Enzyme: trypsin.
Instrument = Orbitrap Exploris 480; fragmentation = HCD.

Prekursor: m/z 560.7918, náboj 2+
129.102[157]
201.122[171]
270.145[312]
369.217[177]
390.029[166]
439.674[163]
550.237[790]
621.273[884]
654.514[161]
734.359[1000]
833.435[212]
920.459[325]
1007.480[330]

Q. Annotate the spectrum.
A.
m/z 201.122: b2
m/z 270.145: b3-H2O
m/z 369.217: b4-H2O
m/z 550.237: y6
m/z 621.273: y7
m/z 734.359: y8
m/z 833.435: y9
m/z 920.459: y10
m/z 1007.480: y11

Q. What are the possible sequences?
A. ISSVLAGGSCRA
Estimated probability: 99%
Also possible: nothing close

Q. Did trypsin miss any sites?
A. 1, C-terminal to R11.

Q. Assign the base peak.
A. m/z 734.359 corresponds to y8, i.e. the last 8 residues (LAGGSCRA), charge 1+.